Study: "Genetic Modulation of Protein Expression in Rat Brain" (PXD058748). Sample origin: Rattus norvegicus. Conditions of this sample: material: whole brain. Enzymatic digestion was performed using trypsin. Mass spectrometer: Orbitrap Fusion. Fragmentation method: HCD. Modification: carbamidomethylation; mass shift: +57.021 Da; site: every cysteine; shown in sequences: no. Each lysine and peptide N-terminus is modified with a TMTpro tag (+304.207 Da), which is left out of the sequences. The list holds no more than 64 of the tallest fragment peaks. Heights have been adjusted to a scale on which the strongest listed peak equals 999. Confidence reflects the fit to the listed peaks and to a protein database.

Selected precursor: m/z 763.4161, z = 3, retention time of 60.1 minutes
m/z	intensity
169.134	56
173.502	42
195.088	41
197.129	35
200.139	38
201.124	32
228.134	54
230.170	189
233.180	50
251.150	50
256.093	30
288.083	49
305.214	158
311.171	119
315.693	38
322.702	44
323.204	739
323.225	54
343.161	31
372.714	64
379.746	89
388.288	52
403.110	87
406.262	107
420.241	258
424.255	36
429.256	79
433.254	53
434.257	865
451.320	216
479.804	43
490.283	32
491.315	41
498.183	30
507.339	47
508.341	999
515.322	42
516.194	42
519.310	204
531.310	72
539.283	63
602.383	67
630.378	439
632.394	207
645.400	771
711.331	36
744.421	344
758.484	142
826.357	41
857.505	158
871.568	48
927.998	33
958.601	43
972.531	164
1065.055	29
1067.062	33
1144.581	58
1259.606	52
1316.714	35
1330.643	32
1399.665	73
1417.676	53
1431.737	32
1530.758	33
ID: EPVNLDGDDASLIHGK, probability 0.99
Formula: C87[13C]14H164N22[15N]4O33
Monoisotopic mass: 2287.2305 Da
Precursor error: -1.8 ppm
Intensity explained: 80%
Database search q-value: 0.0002
Residues whose order the peaks leave open: G7-D8
Fragment matches: 508.34: y2 | 434.26: b1 | 645.40: y3 | 323.20: y3^2+ | 630.38: b3 | 744.42: b4 | 451.32: y1 | 972.53: b6 | 305.21: cleaved tag | 857.51: b5 | 758.48: y4 | 311.17: internal PVN | 406.26: a1 | 379.75: y4^2+ | 403.11: internal DGDD | 1399.67: b11-H2O | 531.31: b2 | 602.38: a3 | 539.28: internal PVNLD | 1144.58: b8 | 169.13: internal PV-CO | 228.13: internal NL | 1417.68: b11 | 1259.61: b9 | 251.15: internal IH | 288.08: internal DGD | 871.57: y5 | 958.60: y6 | 479.80: y6^2+ | 515.32: y7^2+ | 195.09: internal HG | 491.32: y2-NH3 | 200.14: internal NL-CO | 424.26: internal PVNL | 1316.71: y10 | 197.13: internal PV | 928.00: y15^2+ | 1530.76: b12 | 1431.74: y11 | 201.12: internal SL | 1330.64: b10 | 343.16: internal NLD